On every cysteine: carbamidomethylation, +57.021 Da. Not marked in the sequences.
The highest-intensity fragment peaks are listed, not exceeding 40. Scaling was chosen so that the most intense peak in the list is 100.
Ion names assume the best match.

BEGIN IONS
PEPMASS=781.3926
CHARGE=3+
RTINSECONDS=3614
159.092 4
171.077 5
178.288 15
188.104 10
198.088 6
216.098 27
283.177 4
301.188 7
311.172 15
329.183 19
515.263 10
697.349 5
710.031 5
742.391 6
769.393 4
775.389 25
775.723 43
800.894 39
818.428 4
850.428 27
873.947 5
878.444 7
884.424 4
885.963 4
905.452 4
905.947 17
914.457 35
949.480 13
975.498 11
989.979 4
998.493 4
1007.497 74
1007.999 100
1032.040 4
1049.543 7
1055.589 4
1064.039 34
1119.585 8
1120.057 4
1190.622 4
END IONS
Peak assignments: [(1007.999, "y18++ iso1"), (1007.497, "y18++"), (775.723, "precursor-NH3+++"), (800.894, "y15++"), (914.457, "y17++"), (1064.039, "y19++"), (850.428, "y16++"), (216.098, "b2"), (775.389, "precursor-H2O+++"), (329.183, "b3"), (905.947, "y17-NH3++"), (311.172, "b3-H2O"), (949.480, "y8"), (975.498, "y18-CH4SO++"), (515.263, "b4"), (188.104, "a2"), (1119.585, "y10"), (301.188, "a3"), (878.444, "y7"), (742.391, "b6"), (198.088, "b2-H2O"), (697.349, "b13++"), (1032.040, "y19-CH4SO++"), (159.092, "W immonium"), (905.452, "y17-H2O++"), (1190.622, "y11"), (998.493, "y18-H2O++"), (1055.589, "y10-CH4SO"), (818.428, "y16-CH4SO++")]
Possible sequences: {"NTLWQVGTDHAGIATQM[+15.9949]VVER": 0.90}
Modified residues: oxidation on M17; Chemical formula: C100H160N30O33S; Precursor mass error: +3.2 ppm; Share of listed intensity explained: 90%; Cleavages seen: 9 of 20; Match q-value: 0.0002; Protein match: Valine--tRNA ligase (valS, Q8XCB3); Organism: Escherichia coli

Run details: The sample was sourced from Escherichia coli. Recorded for this sample: fraction: peptide SEC fraction 9. Digested with trypsin. These are HCD spectra acquired on Orbitrap Fusion Lumos.